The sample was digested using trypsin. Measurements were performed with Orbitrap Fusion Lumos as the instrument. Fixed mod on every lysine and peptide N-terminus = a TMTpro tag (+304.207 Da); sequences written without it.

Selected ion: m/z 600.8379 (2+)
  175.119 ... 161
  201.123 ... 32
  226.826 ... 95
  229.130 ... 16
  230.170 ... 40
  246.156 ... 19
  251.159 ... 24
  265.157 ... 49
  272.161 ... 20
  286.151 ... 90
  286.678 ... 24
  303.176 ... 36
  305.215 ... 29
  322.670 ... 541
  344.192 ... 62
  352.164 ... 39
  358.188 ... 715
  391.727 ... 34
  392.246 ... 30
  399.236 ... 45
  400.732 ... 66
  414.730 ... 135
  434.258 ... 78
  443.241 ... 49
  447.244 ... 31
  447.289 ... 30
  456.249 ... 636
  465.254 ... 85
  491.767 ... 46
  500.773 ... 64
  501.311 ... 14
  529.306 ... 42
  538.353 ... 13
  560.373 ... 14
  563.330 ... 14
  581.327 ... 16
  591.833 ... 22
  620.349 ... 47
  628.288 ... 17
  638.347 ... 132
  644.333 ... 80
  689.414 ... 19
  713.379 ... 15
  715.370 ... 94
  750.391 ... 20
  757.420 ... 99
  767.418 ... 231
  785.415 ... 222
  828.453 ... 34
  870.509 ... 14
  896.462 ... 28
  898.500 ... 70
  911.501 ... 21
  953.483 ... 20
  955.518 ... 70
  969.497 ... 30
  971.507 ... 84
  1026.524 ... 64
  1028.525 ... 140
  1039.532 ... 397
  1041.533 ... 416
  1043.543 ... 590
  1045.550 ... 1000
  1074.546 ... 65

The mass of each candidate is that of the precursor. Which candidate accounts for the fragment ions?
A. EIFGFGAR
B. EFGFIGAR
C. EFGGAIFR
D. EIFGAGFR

B: EFGFIGAR.

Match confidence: 99%
Matched peaks: 175.12 -> y1, 246.16 -> y2, 303.18 -> y3, 563.33 -> y5, 620.35 -> y6, 767.42 -> y7, 434.26 -> b1, 581.33 -> b2, 638.35 -> b3, 785.42 -> b4, 898.50 -> b5, 955.52 -> b6, 229.13 -> y2-NH3, 286.15 -> y3-NH3, 399.24 -> y4-NH3, 750.39 -> y7-NH3, 757.42 -> a4, 870.51 -> a5, 591.83 -> precursor-H2O^2, 305.22 -> whole tag